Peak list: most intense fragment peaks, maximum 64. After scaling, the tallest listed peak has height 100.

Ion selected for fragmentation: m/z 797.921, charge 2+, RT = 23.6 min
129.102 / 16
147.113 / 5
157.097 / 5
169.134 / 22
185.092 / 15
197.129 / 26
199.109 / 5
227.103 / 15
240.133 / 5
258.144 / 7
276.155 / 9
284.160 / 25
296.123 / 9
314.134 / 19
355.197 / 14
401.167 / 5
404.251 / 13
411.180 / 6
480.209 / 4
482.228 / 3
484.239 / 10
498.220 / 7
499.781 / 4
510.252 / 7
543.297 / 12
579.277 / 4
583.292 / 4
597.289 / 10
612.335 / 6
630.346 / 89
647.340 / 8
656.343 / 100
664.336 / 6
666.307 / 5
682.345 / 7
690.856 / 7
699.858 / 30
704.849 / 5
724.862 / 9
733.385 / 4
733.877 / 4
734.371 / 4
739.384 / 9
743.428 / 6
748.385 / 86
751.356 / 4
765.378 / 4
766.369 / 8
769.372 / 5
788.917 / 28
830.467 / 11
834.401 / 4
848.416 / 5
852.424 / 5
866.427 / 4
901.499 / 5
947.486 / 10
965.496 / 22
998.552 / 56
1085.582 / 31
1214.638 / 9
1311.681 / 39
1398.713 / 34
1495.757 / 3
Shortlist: {"VPSPESPASIPEKEK": "99%"}
Modifications: none; Chemical formula: C70H115N17O25; Theoretical neutral mass: 1593.8250 Da; Explained intensity: 91%
Identified fragments: y(1)-H2O 129.10, y(1) 147.11, int(PS-CO) 157.10, a(2) 169.13, int(PS) 185.09, b(2) 197.13, int(PE-CO) 199.11, int(PE) 227.10, y(2)-H2O 258.14, y(2) 276.16, b(3) 284.16, int(SPE-H2O) 296.12, int(SPE) 314.13, int(PEK) 355.20, int(SPES) 401.17, y(3) 404.25, int(PESPA) 482.23, int(PEKE) 484.24, int(PSPES) 498.22, y(9)++ 499.78, b(5) 510.25, y(10)++ 543.30, b(6)-H2O 579.28, b(6) 597.29, y(5)-H2O 612.34, y(5) 630.35, y(12)-H2O++ 647.34, y(12)++ 656.34, y(13)-H2O++ 690.86, y(13)++ 699.86, b(14)++ 724.86, y(14)-H2O++ 739.38, y(6) 743.43, y(14)++ 748.39, b(8) 765.38, prec-H2O++ 788.92, y(7) 830.47, b(9)-H2O 834.40, y(8) 901.50, b(10)-H2O 947.49, b(10) 965.50, y(9) 998.55, y(10) 1085.58, y(11) 1214.64, y(12) 1311.68, y(13) 1398.71, y(14) 1495.76

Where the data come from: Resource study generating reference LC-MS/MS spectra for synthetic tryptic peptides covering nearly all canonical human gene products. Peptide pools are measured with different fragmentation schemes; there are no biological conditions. Experimental condition: run type: standard. The method of fragmentation was HCD. Sample: chemically synthesised peptides.